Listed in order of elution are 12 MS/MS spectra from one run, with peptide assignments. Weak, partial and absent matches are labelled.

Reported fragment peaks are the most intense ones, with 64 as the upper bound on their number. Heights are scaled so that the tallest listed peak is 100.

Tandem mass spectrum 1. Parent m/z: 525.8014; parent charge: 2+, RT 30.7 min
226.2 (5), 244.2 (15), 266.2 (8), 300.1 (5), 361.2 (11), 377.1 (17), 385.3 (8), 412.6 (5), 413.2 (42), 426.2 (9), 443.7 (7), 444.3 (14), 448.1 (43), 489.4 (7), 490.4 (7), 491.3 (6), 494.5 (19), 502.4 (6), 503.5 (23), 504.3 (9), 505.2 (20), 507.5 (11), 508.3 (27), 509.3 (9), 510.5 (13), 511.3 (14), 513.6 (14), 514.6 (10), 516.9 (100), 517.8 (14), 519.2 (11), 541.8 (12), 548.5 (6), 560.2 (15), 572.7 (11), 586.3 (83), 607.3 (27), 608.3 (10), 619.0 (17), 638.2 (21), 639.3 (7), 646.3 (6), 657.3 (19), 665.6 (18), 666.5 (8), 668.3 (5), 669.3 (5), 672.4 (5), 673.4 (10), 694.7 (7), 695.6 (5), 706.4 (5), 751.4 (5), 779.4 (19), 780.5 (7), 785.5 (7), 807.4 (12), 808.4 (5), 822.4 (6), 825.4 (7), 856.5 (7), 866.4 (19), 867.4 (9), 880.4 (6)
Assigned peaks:
244.2  y2 +PK
444.3  y4 +VT
672.4  y6 +LD
785.5  y7 +L
856.5  y8 +A
266.2  b2 +[+57.0215]-HA
607.3  b5 +LLD
706.4  b6 +V
807.4  b7 +T
226.2  y2-18
426.2  y4-18
361.2  b3-18
516.9  p-18^2+
608.3  b5 M+1
808.4  b7 M+1
Proposed peptide: [+57.0215]-HALLDVTPK (prob. 50%); else H[+57.0215]ALLDVTPK (prob. 40%)

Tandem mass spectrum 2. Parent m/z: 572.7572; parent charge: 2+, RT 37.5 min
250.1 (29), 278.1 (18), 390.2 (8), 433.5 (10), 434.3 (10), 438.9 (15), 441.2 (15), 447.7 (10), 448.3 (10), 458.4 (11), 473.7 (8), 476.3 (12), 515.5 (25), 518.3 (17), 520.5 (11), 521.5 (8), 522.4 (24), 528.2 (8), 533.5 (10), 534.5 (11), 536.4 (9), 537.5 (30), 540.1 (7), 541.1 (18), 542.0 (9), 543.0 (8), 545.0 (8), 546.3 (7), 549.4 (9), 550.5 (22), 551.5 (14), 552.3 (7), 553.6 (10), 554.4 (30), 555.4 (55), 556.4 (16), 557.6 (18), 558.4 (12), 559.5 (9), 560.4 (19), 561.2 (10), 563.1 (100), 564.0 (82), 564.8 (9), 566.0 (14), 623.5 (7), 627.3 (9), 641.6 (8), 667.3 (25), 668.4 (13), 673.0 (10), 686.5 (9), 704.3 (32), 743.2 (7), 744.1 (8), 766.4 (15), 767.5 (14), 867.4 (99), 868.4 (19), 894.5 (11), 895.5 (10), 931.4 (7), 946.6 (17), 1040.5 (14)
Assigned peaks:
390.2  y3 +WGK
518.3  y4 +Q
704.3  y5 +E[+57.0215]
867.4  y6 +Y
278.1  b2 +NY
441.2  b3 +Y
627.3  b4 +E[+57.0215]
250.1  a2
868.4  y6 M+1
Proposed peptide: NYYE[+57.0215]QWGK (prob. 90%)
PTMs: carbamidomethylation on E4
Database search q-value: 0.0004
Species: Rattus norvegicus
Order not fixed by the main ion series: N1-Y2, W6-K8

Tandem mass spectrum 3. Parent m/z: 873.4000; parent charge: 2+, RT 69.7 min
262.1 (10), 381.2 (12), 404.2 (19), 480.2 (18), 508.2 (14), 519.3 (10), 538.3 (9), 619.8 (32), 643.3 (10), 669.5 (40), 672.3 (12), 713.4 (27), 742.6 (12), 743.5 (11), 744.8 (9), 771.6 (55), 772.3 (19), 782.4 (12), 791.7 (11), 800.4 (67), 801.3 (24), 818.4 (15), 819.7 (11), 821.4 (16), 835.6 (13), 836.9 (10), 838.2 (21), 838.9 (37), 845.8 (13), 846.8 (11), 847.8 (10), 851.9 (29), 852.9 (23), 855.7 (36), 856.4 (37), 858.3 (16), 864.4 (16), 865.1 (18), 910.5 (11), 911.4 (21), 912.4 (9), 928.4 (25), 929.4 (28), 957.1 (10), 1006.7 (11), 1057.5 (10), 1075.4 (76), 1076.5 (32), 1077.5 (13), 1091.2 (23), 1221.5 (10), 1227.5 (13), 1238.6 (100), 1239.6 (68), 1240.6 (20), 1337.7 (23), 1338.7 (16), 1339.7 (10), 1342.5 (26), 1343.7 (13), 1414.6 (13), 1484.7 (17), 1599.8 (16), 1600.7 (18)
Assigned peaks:
404.2  y4
519.3  y5 +D
713.4  y6 +H[+57.0215]
800.4  y7 +S
928.4  y8 +Q
1075.4  y9 +F
538.3  y9^2+
1238.6  y10 +Y
619.8  y10^2+
1337.7  y11 +V
669.5  y11^2+
771.6  y13^2+ +GF
508.2  b5
818.4  b7 +YF
1227.5  b10 +QSH[+57.0215]
1342.5  b11 +D
1599.8  b14 +AAD
911.4  y8-17
1057.5  y9-18
1221.5  y10-17
929.4  b8-17
381.2  a4
480.2  a5
643.3  a6
262.1  y2 or b3
1484.7  y12 or b13
864.4  p-18^2+
801.3  y7 M+1
912.4  y8-17 M+1
1076.5  y9 M+1
1239.6  y10 M+1
1338.7  y11 M+1
1343.7  b11 M+1
1600.7  b14 M+1
Proposed peptide: GFGFVYFQSH[+57.0215]DAADK (prob. 75%); else something else (prob. 25%)

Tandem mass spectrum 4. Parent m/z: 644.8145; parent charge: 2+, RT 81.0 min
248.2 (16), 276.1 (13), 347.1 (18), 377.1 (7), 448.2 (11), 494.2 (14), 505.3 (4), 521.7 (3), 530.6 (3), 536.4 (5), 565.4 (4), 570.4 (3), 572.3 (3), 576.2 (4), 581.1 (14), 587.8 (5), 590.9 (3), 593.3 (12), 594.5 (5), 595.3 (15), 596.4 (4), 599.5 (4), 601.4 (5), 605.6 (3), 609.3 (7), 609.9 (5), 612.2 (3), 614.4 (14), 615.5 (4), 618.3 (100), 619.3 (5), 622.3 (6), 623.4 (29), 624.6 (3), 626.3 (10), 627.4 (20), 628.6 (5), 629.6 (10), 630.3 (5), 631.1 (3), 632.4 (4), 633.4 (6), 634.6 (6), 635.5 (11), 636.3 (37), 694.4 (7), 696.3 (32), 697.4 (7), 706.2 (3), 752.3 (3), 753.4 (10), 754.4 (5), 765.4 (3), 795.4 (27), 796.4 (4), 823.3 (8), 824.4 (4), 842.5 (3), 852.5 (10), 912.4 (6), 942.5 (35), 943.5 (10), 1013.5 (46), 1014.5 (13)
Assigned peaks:
377.1  y3 +DDK
448.2  y4 +A
595.3  y5 +F
696.3  y6 +T
795.4  y7 +V
942.5  y8 +F
1013.5  y9 +A
581.1  y10^2+ +F
276.1  b2 +[+57.0215]-AF
347.1  b3 +A
494.2  b4 +F
593.3  b5 +V
694.4  b6 +T
912.4  b8 +FA
823.3  b7-18
248.2  a2
594.5  b5 M+1
596.4  y5 M+1
697.4  y6 M+1
796.4  y7 M+1
824.4  b7-18 M+1
943.5  y8 M+1
1014.5  y9 M+1
Proposed peptide: [+57.0215]-AFAFVTFADDK (prob. 55%); else something else (prob. 45%)

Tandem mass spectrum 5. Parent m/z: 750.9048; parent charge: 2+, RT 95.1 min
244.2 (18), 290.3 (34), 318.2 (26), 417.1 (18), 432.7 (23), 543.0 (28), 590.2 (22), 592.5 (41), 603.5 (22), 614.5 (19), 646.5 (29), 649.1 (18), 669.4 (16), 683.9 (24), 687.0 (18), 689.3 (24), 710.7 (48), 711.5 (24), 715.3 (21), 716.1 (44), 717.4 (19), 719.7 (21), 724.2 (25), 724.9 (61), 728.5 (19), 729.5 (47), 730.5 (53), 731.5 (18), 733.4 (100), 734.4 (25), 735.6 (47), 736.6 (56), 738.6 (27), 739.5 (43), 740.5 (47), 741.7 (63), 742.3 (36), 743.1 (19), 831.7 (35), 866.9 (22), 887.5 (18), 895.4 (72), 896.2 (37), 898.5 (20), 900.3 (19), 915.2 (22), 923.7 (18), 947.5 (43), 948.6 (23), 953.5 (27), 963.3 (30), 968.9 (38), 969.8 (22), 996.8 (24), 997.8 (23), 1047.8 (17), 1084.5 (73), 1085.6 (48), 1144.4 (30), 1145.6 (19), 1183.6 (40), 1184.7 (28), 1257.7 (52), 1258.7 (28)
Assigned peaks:
244.2  y2 +PK
614.5  y5 +WAL
947.5  y8 +DAF
1084.5  y9 +H
543.0  y9^2+
1183.6  y10 +V
592.5  y10^2+
649.1  y11^2+ +L
318.2  b2 +[+57.0215]-FL
669.4  b5 +VHD
740.5  b6 +A
887.5  b7 +F
1257.7  b10 +WAL
290.3  a2
417.1  b3 or y7^2+
741.7  p-18^2+
948.6  y8 M+1
1085.6  y9 M+1
1184.7  y10 M+1
1258.7  b10 M+1
Proposed peptide: [+57.0215]-FLVHDAFWALPK (prob. 80%); else something else (prob. 20%)

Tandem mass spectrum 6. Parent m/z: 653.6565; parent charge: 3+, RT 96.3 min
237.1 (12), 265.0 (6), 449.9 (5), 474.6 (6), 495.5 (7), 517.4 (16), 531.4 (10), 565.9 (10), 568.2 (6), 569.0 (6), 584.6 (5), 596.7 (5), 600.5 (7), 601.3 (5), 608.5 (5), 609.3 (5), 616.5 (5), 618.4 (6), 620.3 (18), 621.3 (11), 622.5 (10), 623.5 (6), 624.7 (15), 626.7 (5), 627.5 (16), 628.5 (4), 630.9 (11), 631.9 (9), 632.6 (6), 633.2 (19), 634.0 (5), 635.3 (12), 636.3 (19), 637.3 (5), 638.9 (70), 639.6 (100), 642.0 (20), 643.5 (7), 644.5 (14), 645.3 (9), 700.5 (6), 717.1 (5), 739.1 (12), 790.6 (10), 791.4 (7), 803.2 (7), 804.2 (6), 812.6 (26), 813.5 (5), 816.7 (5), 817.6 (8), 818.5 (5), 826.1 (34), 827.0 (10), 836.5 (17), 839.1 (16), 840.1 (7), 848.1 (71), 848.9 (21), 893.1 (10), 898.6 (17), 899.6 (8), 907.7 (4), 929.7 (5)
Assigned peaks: nothing assigned
Proposed peptide: unknown

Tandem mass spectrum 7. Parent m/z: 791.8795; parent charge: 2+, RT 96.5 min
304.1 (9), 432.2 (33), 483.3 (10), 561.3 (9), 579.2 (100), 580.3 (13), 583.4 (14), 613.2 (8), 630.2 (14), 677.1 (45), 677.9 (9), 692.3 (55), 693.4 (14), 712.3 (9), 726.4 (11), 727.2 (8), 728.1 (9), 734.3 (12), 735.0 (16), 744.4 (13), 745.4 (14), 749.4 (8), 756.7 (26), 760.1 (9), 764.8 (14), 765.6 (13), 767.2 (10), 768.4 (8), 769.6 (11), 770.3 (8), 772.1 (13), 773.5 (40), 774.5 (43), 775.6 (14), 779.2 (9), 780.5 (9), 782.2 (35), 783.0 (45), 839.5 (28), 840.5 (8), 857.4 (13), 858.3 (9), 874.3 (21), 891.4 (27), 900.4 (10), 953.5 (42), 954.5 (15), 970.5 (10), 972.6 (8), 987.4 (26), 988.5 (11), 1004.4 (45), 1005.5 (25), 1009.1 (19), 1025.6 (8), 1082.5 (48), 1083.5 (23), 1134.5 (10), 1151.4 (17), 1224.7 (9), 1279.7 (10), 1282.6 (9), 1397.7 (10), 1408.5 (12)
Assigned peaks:
304.1  y2 +ER
432.2  y3 +Q
579.2  y4 +F
692.3  y5 +L
839.5  y6 +F
953.5  y7 +N
1082.5  y8 +E
1282.6  y10 +SL
1397.7  y11 +D
735.0  y12^2+ +A
630.2  b6
744.4  b7 +N
891.4  b8 +F
1004.4  b9 +L
1151.4  b10 +F
1279.7  b11 +Q
1408.5  b12 +E
561.3  y4-18
483.3  b5-18
874.3  b8-17
987.4  b9-17
1134.5  b10-17
783.0  p-18^2+
580.3  y4 M+1
693.4  y5 M+1
840.5  y6 M+1
954.5  y7 M+1
988.5  b9-17 M+1
1005.5  b9 M+1
1083.5  y8 M+1
Proposed peptide: [+57.0215]-GADSLENFLFQER (prob. 75%); else GAD[+57.0215]SLENFLFQER (prob. 5%); else something else (prob. 20%)

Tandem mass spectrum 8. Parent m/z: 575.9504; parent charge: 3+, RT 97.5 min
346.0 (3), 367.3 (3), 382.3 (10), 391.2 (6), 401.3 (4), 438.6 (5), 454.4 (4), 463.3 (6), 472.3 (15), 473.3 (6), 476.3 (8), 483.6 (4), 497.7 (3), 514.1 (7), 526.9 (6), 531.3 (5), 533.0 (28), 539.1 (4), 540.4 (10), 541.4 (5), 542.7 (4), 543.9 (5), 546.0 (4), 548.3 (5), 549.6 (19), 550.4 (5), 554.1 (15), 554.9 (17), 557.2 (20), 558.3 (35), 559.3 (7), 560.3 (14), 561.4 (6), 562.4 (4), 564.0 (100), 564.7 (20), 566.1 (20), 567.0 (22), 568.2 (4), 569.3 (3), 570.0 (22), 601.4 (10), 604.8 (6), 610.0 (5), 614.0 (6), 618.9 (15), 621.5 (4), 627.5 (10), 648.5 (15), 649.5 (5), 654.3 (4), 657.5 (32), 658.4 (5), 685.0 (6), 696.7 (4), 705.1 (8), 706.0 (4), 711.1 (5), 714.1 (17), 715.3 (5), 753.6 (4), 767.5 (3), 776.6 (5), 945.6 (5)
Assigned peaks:
472.3  y4
601.4  y5 +E
945.6  y9
549.6  y10^2+ +D[+37.9469]
657.5  y12^2+ +SQ
648.5  y12-18^2+
618.9  b12-18^2+
714.1  y13^2+ or y6
570.0  p-18^3+
Proposed peptide: EGLISQDGSSLEALLR with a calcium ion in place of two protons (+37.947 Da); the site is not settled (prob. 90%)
Species: Rattus norvegicus

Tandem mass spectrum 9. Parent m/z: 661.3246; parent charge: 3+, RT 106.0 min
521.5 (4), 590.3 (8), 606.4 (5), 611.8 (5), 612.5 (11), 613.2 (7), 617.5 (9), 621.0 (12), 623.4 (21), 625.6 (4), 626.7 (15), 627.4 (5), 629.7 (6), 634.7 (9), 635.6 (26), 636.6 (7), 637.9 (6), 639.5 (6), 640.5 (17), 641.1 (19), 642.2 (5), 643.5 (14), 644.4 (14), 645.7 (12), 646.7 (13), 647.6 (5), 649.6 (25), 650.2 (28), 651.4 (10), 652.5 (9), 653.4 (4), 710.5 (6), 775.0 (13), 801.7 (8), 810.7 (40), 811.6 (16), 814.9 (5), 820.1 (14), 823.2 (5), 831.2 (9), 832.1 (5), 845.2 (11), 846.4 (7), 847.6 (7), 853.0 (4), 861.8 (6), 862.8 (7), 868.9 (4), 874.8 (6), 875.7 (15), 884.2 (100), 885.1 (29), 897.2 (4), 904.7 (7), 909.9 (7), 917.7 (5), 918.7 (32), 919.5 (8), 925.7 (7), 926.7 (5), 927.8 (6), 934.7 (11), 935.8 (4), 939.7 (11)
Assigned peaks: nothing assigned
Proposed peptide: not identified

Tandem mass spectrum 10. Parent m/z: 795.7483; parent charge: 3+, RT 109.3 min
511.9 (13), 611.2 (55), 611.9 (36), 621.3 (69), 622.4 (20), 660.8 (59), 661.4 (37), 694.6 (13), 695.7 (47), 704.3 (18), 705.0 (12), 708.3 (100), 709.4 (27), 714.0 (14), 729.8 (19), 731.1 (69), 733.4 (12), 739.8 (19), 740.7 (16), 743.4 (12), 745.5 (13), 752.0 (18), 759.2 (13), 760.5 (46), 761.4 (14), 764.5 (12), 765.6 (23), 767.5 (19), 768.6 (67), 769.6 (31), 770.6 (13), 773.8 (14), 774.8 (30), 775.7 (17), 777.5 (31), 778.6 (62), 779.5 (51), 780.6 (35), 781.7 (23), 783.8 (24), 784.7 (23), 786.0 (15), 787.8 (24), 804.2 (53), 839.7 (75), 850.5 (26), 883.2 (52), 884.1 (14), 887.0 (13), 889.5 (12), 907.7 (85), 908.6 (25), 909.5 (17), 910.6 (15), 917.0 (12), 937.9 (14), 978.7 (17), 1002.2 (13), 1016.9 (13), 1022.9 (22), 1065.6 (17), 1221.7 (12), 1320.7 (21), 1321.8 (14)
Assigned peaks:
621.3  y5
708.3  y6 +S
850.5  y8 +AA
907.7  y9 +G
978.7  y10 +A
1065.6  y11 +S
917.0  y19^2+
1221.7  b12
611.2  b12^2+
1320.7  b13 +V
660.8  b13^2+
704.3  b14^2+ +S
768.6  b16^2+ +AG
804.2  b17^2+ +A
839.7  b18^2+ +A
883.2  b19^2+ +S
889.5  y9-18
695.7  b14-18^2+
731.1  b15-18^2+
622.4  y5 M+1
709.4  y6 M+1
908.6  y9 M+1
1321.8  b13 M+1
Proposed peptide: [+57.0215]-GPLLDDGALLQAVSAGAASPEFTK (prob. 20%); else GPLLD[+57.0215]DGALLQAVSAGAASPEFTK (prob. 10%); else something else (prob. 70%)

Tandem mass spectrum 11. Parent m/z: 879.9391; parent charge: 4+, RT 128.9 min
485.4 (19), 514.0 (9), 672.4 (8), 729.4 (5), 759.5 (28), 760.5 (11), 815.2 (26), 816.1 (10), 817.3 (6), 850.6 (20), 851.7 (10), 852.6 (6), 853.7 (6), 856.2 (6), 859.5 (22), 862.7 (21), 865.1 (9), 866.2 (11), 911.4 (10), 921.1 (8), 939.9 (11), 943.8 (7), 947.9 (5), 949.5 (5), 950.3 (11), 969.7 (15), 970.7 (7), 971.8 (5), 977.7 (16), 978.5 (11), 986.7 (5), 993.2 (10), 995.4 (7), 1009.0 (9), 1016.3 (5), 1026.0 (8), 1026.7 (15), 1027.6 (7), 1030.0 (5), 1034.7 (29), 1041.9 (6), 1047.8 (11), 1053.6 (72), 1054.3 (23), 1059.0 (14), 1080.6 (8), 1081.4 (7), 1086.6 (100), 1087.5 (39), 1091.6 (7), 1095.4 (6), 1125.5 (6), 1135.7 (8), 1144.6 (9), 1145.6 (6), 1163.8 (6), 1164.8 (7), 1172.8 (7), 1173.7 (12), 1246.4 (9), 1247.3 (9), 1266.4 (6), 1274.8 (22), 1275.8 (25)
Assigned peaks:
672.4  y6
759.5  y7 +S
969.7  y9 +PI
485.4  y9^2+
1026.7  y10 +G
514.0  y10^2+
1173.7  y11 +F
995.4  y18^2+
977.7  y26^3+
1053.6  y29^3+ +GGL
1086.6  y30^3+ +V
1246.4  b22^2+
1274.8  b23^2+ +G
760.5  y7 M+1
970.7  y9 M+1
1027.6  y10 M+1
Proposed peptide: LFVGGLNFNTDEQALEDHFSSFGPISEVVVVK + a sodium ion in place of a proton (+21.982 Da) (site open) (prob. 40%); else something else (prob. 60%)

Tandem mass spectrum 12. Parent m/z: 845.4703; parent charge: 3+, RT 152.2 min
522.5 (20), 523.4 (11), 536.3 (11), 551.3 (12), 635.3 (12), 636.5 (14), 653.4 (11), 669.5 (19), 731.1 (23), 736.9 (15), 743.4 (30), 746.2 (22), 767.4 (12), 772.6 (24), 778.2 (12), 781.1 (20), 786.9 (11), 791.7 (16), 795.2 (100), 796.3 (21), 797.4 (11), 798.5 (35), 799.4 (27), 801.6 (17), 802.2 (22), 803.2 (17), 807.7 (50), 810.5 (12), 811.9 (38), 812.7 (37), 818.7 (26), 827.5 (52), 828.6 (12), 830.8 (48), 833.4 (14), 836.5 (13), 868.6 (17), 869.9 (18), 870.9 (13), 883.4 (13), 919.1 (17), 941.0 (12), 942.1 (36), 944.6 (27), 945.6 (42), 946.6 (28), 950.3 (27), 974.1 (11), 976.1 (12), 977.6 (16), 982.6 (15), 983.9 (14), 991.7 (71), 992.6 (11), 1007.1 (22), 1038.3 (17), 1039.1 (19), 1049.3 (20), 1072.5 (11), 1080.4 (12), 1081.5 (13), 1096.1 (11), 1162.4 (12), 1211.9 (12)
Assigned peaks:
944.6  y8
636.5  y11^2+ +NNV
743.4  y13^2+ +TL
811.9  y14^2+ +H
868.6  y15^2+ +L
942.1  y16^2+ +F
991.7  y17^2+ +V
1162.4  y20^2+ +DLI
807.7  y21^3+ +P
798.5  b7
746.2  b13^2+
795.2  b14^2+ +V
736.9  y19^3+ or b13-18^2+
Proposed peptide: LPDLIVFLHTLNNVFESHVAVR selected as M+1 (prob. 90%)
PTMs: none
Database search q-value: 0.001
Species: Rattus norvegicus
Order not fixed by the main ion series: D3-I5, T10-L11, F15-R22

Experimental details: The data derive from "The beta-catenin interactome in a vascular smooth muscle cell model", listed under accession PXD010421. The specimen is from Rattus norvegicus. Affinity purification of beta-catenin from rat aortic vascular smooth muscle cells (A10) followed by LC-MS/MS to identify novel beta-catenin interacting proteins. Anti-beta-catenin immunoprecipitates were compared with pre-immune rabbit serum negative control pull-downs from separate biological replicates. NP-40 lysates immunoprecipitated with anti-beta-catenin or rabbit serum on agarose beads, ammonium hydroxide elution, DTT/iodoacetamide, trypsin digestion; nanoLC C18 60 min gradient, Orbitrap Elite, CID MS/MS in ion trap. The proteins underwent trypsin digestion. Fragmentation was carried out by CID, with LTQ Orbitrap Elite as the instrument. Low-resolution MS/MS; allow 0.5 m/z on fragment masses.